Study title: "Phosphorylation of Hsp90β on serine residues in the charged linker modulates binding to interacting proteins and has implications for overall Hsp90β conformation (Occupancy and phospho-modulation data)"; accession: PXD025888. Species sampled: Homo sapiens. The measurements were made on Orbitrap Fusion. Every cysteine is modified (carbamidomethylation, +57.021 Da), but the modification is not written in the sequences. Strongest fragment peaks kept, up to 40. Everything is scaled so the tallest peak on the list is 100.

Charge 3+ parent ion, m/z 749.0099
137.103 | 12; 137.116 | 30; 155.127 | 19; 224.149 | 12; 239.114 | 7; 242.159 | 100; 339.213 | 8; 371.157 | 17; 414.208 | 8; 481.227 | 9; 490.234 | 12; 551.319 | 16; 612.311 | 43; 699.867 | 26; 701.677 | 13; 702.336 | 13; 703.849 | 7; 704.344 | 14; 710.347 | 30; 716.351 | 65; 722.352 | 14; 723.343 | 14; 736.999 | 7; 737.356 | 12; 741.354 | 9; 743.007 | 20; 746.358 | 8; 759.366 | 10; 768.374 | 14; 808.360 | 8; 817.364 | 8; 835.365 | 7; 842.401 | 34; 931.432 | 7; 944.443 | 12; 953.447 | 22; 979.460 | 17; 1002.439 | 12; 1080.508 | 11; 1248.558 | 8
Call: LTR(+10)TS(ph)GETTQTHTEPTGDSK(+8)
Assignment confidence: 65%
Other candidates: LTR(+10)T(ph)SGETTQTHTEPTGDSK(+8) (prob. 15%); LT(ph)R(+10)TSGETTQTHTEPTGDSK(+8) (prob. 15%)
Source protein: Proliferation marker protein Ki-67 (MKI67, P46013)
Position in protein: 2501-2520
Protein's organism: Homo sapiens
Peak identities under the best match: 242.159 (y2); 716.351 (precursor-H3PO4^3); 612.311 (y6); 842.401 (y8); 137.116 (y1-H2O); 953.447 (b18-H3PO4^2); 743.007 (precursor-H2O^3); 155.127 (y1); 371.157 (internal PTGD); 979.460 (y9); 551.319 (b5-H3PO4); 768.374 (b14-H3PO4^2); 723.343 (y7-H2O); 1002.439 (b18^2); 490.234 (y9^2); 224.149 (y2-H2O); 1080.508 (y10); 741.354 (y7); 481.227 (y9-H2O^2); 817.364 (b14^2); 414.208 (y4); 1248.558 (b11-H2O); 808.360 (b14-H2O^2); 835.365 (b7); 703.849 (b13-H3PO4^2); 239.114 (internal TH)